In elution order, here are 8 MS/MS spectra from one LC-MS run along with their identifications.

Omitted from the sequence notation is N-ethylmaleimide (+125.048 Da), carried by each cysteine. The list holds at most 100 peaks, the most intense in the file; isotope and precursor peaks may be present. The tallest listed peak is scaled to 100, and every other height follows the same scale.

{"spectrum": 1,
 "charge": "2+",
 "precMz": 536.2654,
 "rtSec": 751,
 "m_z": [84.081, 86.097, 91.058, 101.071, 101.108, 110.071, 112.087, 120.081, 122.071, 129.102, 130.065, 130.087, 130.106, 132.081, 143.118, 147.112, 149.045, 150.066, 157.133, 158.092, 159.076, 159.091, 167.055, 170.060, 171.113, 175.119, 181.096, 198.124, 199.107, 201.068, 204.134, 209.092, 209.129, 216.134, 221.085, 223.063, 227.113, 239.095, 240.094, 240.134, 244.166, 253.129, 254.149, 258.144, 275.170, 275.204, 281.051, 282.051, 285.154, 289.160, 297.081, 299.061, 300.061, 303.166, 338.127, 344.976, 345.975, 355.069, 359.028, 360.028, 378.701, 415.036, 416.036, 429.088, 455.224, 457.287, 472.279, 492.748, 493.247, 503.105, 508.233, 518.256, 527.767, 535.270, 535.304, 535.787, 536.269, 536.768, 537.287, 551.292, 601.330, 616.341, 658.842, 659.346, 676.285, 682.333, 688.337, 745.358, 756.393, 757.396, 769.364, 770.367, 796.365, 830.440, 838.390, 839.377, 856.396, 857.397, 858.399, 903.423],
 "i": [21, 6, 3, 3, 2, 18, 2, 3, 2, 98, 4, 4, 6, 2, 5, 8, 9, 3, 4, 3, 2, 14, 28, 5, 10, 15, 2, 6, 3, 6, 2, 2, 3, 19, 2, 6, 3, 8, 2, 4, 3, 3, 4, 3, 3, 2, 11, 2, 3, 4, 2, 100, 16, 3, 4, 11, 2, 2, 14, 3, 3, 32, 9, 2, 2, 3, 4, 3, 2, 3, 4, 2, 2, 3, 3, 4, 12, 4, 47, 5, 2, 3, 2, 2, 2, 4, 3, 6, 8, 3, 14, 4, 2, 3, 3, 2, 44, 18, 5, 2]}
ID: SKSSMFQTR (prob. 99%)
Calculated monoisotopic mass: 1070.5179 Da
Residues whose order the peaks leave open: F6-Q7
Interpreted peaks: 856.396 (y7), 84.081 (imm K-NH3), 216.134 (b2), 857.397 (y7 isotope), 175.119 (y1), 769.364 (y6), 536.269 (precursor 2+), 198.124 (b2-H2O), 551.292 (y4), 858.399 (y7 2nd isotope), 536.768 (precursor 2+ isotope), 682.333 (y5), 770.367 (y6 isotope), 120.081 (imm F), 275.170 (a3), 101.071 (imm Q), 838.390 (y7-H2O), 303.166 (b3), 199.107 (b2-NH3), 492.748 (y8 2+), 285.154 (b3-H2O), 158.092 (y1-NH3), 101.108 (imm K), 112.087 (imm R-NH3), 493.247 (y8 2+ isotope), 839.377 (y7-NH3), 796.365 (b7)

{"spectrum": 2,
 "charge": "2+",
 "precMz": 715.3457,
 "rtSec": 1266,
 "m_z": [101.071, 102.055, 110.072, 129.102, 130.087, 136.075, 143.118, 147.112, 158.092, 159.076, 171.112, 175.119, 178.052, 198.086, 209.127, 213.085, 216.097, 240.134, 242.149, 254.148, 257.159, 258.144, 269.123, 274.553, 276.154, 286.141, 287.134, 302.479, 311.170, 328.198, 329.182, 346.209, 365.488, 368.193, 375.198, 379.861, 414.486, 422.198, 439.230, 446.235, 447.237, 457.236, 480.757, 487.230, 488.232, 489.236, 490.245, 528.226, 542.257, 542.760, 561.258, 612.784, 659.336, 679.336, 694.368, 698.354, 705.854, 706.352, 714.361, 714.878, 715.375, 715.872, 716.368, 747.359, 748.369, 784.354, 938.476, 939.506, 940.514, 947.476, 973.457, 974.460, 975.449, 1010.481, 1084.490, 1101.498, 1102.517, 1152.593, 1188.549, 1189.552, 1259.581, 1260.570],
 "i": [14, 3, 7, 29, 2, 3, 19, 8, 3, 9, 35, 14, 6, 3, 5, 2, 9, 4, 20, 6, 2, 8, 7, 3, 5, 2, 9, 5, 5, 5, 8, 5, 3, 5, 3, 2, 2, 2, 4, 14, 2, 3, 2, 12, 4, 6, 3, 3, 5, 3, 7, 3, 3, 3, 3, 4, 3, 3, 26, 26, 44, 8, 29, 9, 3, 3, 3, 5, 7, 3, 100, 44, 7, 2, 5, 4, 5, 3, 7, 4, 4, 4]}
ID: AVASQPESVDAAER (prob. 90%)
Calculated monoisotopic mass: 1428.6845 Da
Residues whose order the peaks leave open: A1-V2, P6-E7, S8-V9, A12-E13
Interpreted peaks: 973.457 (y9), 974.460 (y9 isotope), 171.112 (b2), 242.149 (b3), 143.118 (a2), 446.235 (y4), 175.119 (y1), 101.071 (imm Q), 487.230 (y9 2+), 287.134 (y2-NH3), 159.076 (internal AS), 747.359 (y7), 216.097 (internal SQ), 258.144 (internal VAS), 329.182 (b4), 561.258 (y5), 1188.549 (y11), 542.257 (y10-H2O 2+), 311.170 (b4-H2O), 1084.490 (y10-NH3), 1259.581 (y12), 1189.552 (y11 isotope), 240.134 (internal VAS-H2O), 1101.498 (y10), 439.230 (b5-H2O), 198.086 (internal SQ-H2O), 748.369 (y7 isotope), 158.092 (y1-NH3), 457.236 (b5), 542.760 (y10-H2O 2+ isotope), 102.055 (imm E), 375.198 (y3), 528.226 (internal PESVD), 286.141 (internal VDA), 447.237 (y4 isotope)

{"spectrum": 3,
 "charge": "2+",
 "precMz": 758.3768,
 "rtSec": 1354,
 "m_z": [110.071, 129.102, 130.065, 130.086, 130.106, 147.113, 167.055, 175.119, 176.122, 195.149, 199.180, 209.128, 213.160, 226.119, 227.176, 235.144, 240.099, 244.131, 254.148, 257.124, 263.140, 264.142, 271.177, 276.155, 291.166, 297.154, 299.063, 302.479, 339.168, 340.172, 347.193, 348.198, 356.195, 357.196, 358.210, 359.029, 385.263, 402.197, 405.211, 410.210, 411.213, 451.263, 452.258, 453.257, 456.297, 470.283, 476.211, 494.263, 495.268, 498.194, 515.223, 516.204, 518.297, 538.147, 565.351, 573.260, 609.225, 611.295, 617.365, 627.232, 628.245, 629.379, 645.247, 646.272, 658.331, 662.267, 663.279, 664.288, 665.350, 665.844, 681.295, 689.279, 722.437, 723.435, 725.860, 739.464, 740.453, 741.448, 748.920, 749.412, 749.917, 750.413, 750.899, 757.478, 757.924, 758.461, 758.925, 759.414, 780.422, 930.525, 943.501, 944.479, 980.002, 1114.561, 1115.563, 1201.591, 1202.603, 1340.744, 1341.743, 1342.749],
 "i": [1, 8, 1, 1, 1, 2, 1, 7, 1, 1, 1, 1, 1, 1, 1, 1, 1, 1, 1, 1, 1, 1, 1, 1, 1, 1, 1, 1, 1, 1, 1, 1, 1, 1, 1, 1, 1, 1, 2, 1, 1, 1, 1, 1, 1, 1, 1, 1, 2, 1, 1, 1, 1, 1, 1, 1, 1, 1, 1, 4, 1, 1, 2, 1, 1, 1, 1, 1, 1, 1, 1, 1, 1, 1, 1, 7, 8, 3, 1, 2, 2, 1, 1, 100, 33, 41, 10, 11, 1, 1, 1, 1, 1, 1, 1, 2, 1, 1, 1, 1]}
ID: ADKSGNYYVINGSK (prob. 90%)
Calculated monoisotopic mass: 1514.7365 Da
Residues whose order the peaks leave open: A1-D2, G5-N6, G12-S13
Interpreted peaks: 129.102 (y1-H2O), 147.113 (y1), 1201.591 (y11), 405.211 (y4), 518.297 (y5), 1114.561 (y10), 780.422 (y7), 402.197 (b4), 617.365 (y6), 1202.603 (y11 isotope), 130.086 (y1-NH3), 291.166 (y3), 665.350 (y12 2+), 130.106 (y1-H2O isotope), 297.154 (b3-H2O), 1115.563 (y10 isotope), 943.501 (y8), 573.260 (b6)

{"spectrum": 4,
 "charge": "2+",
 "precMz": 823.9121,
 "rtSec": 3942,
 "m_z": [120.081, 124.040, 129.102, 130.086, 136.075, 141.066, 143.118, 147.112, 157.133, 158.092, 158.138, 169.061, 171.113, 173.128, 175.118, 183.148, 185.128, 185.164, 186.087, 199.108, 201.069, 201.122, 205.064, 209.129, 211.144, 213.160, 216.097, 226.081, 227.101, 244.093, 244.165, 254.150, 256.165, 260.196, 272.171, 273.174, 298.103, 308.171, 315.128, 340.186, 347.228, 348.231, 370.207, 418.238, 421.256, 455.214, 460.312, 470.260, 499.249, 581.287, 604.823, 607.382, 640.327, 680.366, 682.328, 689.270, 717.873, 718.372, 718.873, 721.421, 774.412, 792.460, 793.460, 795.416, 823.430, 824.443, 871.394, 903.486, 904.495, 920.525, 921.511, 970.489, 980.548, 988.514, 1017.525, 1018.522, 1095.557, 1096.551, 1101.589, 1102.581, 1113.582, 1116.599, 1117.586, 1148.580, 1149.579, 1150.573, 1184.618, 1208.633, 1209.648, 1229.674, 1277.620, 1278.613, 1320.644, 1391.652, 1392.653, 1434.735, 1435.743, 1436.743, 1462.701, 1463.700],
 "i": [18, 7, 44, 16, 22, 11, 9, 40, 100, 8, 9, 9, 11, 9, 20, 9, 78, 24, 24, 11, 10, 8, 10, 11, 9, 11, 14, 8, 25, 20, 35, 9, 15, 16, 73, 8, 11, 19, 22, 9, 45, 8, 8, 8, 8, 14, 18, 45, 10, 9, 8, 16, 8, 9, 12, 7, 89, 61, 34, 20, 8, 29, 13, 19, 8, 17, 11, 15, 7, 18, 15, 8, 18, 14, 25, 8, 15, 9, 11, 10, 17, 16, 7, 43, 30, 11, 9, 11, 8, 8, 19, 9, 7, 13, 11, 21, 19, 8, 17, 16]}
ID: AIANECQANFISIK (prob. 99%)
Calculated monoisotopic mass: 1645.8134 Da
Residues whose order the peaks leave open: A1-I2
Interpreted peaks: 157.133 (a2), 185.128 (b2), 347.228 (y3), 129.102 (y1-H2O), 1148.580 (y9), 147.112 (y1), 1149.579 (y9 isotope), 792.460 (y7), 315.128 (internal ANE), 721.421 (y6), 1277.620 (y10), 920.525 (y8), 120.081 (imm F), 460.312 (y4), 1462.701 (y12), 1463.700 (y12 isotope), 130.086 (y1-NH3), 260.196 (y2), 607.382 (y5), 903.486 (y8-NH3), 256.165 (b3), 793.460 (y7 isotope), 1391.652 (y11), 1392.653 (y11 isotope), 1150.573 (y9 2nd isotope), 499.249 (b5), 158.138 (a2 isotope), 1278.613 (y10 isotope), 348.231 (y3 isotope), 370.207 (b4), 904.495 (y8-NH3 isotope)

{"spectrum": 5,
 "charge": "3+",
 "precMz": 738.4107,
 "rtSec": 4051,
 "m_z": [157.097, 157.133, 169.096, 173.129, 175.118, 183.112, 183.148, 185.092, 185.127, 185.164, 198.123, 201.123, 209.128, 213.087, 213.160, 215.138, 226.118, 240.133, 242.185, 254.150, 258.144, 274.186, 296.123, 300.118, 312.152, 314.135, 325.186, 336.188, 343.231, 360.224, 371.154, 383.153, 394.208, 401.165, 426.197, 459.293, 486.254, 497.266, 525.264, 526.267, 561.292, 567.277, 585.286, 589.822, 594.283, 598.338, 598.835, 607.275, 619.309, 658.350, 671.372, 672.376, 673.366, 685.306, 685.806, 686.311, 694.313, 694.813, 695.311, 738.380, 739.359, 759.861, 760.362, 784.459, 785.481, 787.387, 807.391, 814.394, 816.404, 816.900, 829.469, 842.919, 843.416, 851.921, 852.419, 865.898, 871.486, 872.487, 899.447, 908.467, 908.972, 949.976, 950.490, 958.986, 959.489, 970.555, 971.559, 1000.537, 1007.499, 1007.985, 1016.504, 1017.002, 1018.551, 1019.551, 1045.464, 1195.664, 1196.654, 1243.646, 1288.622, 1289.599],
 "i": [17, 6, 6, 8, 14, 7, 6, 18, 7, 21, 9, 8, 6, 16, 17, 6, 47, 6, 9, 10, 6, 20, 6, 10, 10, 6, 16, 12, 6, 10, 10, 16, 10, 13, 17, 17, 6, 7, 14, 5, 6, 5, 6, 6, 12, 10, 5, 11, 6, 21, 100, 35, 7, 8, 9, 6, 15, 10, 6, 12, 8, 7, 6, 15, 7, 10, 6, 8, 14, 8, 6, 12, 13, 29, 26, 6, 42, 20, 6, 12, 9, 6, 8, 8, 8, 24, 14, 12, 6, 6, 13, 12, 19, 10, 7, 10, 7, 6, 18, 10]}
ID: IKTPSFSVSAPQVSIPDVNVK (prob. 90%)
Calculated monoisotopic mass: 2212.2103 Da
Residues whose order the peaks leave open: I1-K2, P4-A10, P11-Q12, P16-D17, N19-K21
Interpreted peaks: 671.372 (y6), 871.486 (y8), 672.376 (y6 isotope), 970.555 (y9), 872.487 (y8 isotope), 1018.551 (b10), 426.197 (internal PDVN), 459.293 (y4), 325.186 (internal PQV), 784.459 (y7), 525.264 (internal PDVNV), 971.559 (y9 isotope), 336.188 (y6 2+), 1000.537 (b10-H2O), 598.338 (y11 2+), 312.152 (internal PDV), 360.224 (y3), 1019.551 (b10 isotope), 1195.664 (y11), 242.185 (b2), 343.231 (b3), 258.144 (internal VSA), 589.822 (y11-NH3 2+), 240.133 (internal VSA-H2O), 526.267 (internal PDVNV isotope), 598.835 (y11 2+ isotope)

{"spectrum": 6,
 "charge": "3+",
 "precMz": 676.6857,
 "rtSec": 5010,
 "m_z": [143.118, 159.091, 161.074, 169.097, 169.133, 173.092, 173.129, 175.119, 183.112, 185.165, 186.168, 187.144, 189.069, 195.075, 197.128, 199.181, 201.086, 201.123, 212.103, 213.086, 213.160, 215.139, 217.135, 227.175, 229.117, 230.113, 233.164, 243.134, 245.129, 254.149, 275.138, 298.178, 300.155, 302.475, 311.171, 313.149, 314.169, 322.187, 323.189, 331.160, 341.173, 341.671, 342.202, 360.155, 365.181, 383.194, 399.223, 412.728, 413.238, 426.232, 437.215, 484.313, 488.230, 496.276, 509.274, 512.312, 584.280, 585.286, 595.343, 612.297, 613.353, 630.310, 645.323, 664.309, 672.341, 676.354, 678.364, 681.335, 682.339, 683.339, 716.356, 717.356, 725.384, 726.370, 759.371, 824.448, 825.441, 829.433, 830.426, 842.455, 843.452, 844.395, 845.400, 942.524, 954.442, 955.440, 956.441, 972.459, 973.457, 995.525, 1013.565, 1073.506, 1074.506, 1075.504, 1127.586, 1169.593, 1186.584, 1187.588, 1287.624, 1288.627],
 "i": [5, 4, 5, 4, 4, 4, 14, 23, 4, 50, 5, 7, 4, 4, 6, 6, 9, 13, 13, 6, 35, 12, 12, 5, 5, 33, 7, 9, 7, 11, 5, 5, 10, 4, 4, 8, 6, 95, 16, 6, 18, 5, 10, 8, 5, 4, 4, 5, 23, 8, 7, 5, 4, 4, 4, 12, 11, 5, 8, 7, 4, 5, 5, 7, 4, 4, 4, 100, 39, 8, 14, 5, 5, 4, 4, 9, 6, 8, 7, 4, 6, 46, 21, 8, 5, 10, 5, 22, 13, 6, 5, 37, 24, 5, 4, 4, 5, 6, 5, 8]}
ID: VLEAVTQTLTQYPFDFR (prob. 99%)
Calculated monoisotopic mass: 2027.0364 Da
Residues whose order the peaks leave open: V1-L2
Interpreted peaks: 681.335 (y5), 322.187 (y2), 185.165 (a2), 844.395 (y6), 682.339 (y5 isotope), 1073.506 (y8), 213.160 (b2), 230.113 (internal TQ), 1074.506 (y8 isotope), 175.119 (y1), 413.238 (b4), 972.459 (y7), 845.400 (y6 isotope), 341.173 (y5 2+), 323.189 (y2 isotope), 173.129 (internal VT-CO), 973.457 (y7 isotope), 201.123 (internal VT), 212.103 (internal TQ-H2O), 512.312 (b5), 217.135 (internal PF-CO), 215.139 (internal TL), 584.280 (y4), 300.155 (internal EAV), 342.202 (b3), 955.440 (y7-NH3), 824.448 (b8-H2O), 201.086 (internal EA), 243.134 (internal LE), 313.149 (internal TQT-H2O), 683.339 (y5 2nd isotope), 360.155 (internal PFD), 595.343 (b6-H2O), 1288.627 (y10 isotope), 187.144 (internal TL-CO), 245.129 (internal PF), 437.215 (y3), 664.309 (y5-NH3), 197.128 (internal TL-H2O), 314.169 (internal LEA), 331.160 (internal TQT), 1187.588 (y9 isotope), 825.441 (b8-NH3), 341.671 (y5 2+ isotope), 954.442 (y7-H2O), 956.441 (y7-NH3 isotope), 1075.504 (y8 2nd isotope), 1287.624 (y10), 484.313 (a5), 1186.584 (y9), 585.286 (y4 isotope), 186.168 (a2 isotope), 842.455 (b8), 173.092 (internal EA-CO), 613.353 (b6), 183.112 (internal VT-H2O)

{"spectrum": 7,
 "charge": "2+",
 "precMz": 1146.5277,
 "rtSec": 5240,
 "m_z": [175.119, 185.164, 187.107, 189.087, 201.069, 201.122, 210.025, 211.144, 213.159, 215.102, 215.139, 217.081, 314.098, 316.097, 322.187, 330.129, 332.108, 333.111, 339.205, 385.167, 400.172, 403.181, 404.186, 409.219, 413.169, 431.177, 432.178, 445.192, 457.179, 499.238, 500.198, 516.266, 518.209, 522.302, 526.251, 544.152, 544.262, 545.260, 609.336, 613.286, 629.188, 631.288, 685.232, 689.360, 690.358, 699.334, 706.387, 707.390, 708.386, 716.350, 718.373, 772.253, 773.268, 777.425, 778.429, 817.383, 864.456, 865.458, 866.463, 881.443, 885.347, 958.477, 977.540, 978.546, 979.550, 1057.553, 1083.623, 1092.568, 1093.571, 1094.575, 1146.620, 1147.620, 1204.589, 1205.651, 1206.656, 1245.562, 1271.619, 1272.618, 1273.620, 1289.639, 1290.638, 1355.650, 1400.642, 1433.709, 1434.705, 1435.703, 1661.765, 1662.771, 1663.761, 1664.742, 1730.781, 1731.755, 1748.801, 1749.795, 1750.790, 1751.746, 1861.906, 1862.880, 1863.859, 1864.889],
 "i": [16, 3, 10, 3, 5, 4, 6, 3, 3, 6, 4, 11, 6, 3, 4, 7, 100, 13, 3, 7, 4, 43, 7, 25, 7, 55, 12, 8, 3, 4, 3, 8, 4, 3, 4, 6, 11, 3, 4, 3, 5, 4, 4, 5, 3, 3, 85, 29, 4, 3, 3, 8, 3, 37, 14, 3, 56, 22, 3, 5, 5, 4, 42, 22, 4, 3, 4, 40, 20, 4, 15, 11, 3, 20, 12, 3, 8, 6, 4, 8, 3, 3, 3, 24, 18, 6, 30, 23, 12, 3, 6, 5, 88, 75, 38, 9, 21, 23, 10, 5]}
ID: TDDVISCCLDLSAPSISFR (prob. 99%)
Calculated monoisotopic mass: 2291.0450 Da
Residues whose order the peaks leave open: T1-D2
Interpreted peaks: 332.108 (b3), 1748.801 (y14), 706.387 (y6), 1749.795 (y14 isotope), 864.456 (y8), 431.177 (b4), 403.181 (a4), 977.540 (y9), 1092.568 (y10), 1750.790 (y14 2nd isotope), 777.425 (y7), 1661.765 (y13), 707.390 (y6 isotope), 409.219 (y3), 1433.709 (y12), 1662.771 (y13 isotope), 978.546 (y9 isotope), 865.458 (y8 isotope), 1093.571 (y10 isotope), 1205.651 (y11), 1434.705 (y12 isotope), 175.119 (y1), 778.429 (y7 isotope), 333.111 (b3 isotope), 432.178 (b4 isotope), 1206.656 (y11 isotope), 1663.761 (y13 2nd isotope), 217.081 (b2), 544.262 (b5), 187.107 (internal DV-CO), 516.266 (a5), 330.129 (internal DDV), 413.169 (b4-H2O), 404.186 (a4 isotope), 314.098 (b3-H2O), 215.102 (internal DV), 1435.703 (y12 2nd isotope), 544.152 (internal SCC), 1730.781 (y14-H2O), 1731.755 (y14-NH3), 689.360 (y6-NH3), 322.187 (y2), 1094.575 (y10 2nd isotope), 201.122 (internal IS), 631.288 (b6), 685.232 (internal CCLD), 609.336 (y5), 526.251 (b5-H2O), 979.550 (y9 2nd isotope), 189.087 (a2), 213.159 (internal VI), 866.463 (y8 2nd isotope), 316.097 (internal SC), 522.302 (y4), 613.286 (b6-H2O), 185.164 (internal VI-CO), 545.260 (b5 isotope), 690.358 (y6-NH3 isotope)

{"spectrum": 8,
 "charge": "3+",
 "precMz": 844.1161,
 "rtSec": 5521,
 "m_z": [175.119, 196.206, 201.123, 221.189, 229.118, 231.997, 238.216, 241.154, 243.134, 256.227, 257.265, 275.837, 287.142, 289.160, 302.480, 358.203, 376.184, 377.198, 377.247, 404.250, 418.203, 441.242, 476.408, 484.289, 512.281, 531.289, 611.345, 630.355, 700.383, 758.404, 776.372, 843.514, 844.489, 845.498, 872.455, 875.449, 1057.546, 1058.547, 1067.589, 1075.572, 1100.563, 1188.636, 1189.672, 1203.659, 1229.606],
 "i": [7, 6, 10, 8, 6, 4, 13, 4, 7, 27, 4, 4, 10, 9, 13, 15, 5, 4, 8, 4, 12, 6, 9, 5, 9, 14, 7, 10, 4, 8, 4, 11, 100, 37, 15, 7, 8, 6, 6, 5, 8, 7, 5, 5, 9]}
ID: DLFLKEEISLLEDLNQVIENR (prob. 99%)
Calculated monoisotopic mass: 2529.3326 Da
Residues whose order the peaks leave open: D1-L2, L4-E7, I8-S9, D13-L14
Interpreted peaks: 872.455 (y7), 531.289 (y4), 418.203 (y3), 630.355 (y5), 201.123 (a2), 289.160 (y2), 1229.606 (y10), 758.404 (y6), 1100.563 (y9), 1057.546 (b9-H2O), 1188.636 (b10), 175.119 (y1), 875.449 (b7), 243.134 (internal EI), 1058.547 (b9-H2O isotope), 229.118 (b2), 376.184 (b3), 1075.572 (b9)

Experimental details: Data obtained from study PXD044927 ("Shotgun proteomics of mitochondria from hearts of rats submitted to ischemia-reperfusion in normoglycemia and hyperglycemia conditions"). Source organism: Rattus norvegicus. Study of how hyperglycemia affects heart sensitivity to ischemia-reperfusion. Isolated rat hearts were perfused ex vivo with normoglycemic or hyperglycemic Krebs-Henseleit buffer and submitted to ischemia-reperfusion, and cardiac mitochondria were analysed by label-free shotgun proteomics. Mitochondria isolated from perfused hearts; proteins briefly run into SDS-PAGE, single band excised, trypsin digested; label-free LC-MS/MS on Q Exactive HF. The sample: material: cardiac mitochondria; treatment: ex vivo ischemia-reperfusion; medium: hyperglycemic Krebs-Henseleit buffer. Digestion was done with trypsin. The spectra were recorded on Q Exactive HF.